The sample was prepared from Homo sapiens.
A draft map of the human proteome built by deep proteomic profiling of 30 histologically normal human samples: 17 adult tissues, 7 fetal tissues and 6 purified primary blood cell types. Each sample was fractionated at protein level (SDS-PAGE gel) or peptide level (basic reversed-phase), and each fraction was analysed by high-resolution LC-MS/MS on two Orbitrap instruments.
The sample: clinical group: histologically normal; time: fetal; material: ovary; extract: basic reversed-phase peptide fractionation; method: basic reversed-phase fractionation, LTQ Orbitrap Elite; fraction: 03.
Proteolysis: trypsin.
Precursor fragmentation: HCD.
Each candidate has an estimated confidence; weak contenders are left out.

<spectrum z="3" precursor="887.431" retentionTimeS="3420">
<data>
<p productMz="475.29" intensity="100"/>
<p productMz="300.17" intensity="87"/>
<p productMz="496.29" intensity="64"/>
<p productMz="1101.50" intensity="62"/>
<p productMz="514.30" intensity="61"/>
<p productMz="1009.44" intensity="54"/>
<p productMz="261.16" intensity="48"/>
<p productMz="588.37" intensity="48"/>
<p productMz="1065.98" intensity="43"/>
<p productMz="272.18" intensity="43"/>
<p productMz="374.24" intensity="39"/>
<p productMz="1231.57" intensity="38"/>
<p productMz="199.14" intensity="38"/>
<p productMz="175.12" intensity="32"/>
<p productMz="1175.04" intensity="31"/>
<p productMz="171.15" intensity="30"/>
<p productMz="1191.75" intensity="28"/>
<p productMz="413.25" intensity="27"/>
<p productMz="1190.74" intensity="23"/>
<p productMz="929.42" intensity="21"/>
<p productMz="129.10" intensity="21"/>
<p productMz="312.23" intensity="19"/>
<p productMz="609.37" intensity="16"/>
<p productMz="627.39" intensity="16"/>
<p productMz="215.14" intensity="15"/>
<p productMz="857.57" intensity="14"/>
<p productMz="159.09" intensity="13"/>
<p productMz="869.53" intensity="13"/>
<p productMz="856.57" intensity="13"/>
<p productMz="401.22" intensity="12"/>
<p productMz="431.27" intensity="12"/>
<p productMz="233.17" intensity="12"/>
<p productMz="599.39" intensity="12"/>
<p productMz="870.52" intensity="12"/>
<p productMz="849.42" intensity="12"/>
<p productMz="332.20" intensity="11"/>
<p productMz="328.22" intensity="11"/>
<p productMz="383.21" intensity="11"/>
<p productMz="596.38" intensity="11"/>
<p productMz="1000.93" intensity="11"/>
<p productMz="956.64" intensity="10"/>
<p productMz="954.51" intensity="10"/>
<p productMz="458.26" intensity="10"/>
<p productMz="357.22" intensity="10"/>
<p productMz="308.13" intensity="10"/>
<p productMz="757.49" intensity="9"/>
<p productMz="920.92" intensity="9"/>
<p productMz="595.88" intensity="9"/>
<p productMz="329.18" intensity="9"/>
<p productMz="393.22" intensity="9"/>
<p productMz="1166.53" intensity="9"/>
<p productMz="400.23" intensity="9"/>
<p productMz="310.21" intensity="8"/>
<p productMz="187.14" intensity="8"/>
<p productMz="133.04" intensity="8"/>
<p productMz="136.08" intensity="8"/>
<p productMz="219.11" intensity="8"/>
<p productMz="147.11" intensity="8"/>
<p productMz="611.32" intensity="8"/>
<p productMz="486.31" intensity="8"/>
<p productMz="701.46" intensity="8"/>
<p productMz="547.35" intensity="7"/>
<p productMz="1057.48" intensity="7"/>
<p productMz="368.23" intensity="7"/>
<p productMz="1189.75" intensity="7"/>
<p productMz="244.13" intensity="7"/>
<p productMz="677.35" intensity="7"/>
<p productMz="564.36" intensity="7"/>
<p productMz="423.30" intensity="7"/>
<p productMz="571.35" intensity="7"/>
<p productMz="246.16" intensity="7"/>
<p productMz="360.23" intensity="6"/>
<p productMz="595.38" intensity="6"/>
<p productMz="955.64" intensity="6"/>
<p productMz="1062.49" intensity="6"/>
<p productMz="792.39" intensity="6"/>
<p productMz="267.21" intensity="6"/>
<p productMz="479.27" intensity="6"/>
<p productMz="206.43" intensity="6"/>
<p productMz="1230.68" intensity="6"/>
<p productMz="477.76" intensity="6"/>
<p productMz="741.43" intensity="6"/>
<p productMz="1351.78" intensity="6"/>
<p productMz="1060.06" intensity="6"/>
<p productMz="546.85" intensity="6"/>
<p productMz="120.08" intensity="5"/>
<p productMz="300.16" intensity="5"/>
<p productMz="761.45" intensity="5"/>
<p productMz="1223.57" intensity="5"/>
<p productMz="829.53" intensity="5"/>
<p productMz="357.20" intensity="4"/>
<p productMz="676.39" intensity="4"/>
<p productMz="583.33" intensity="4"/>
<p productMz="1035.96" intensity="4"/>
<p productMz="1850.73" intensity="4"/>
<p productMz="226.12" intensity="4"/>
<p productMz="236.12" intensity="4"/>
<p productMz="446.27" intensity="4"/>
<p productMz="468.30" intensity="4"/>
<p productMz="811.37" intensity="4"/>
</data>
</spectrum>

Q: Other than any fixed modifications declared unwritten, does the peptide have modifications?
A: The answer is yes: carbamidomethylation on C7 and carbamidomethylation on C8.

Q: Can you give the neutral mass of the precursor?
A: Neutral mass: 2659.271 Da; formula: (m/z − 1.00728) × 3.

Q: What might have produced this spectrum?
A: VVLFALC(cam)C(cam)NTEQAAEHFRNPQR
Est. probability: 99%

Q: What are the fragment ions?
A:
120.08	Imm-F
133.04	Imm-C(cam)
171.15	a2
175.12	y1
199.14	b2
312.23	b3
332.20	LFA internal
360.23	VLF internal
383.21	y3-NH3
400.23	y3
431.27	VLFA internal
477.76	y7++
677.35	y11++
792.39	y13++
849.42	y14++
920.92	y15-NH3++
929.42	y15++
954.51	y7
1000.93	y16-NH3++
1009.44	y16++
1057.48	y17-NH3++
1065.98	y17++
1101.50	y18++
1166.53	y19-NH3++
1175.04	y19++
1231.57	y20++

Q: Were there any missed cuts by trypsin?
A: Yes; the enzyme missed 1, after R18.

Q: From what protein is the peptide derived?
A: Pogo transposable element with ZNF domain (POGZ, Q7Z3K3), residues 980 to 1001.

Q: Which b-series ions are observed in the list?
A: b2 and b3.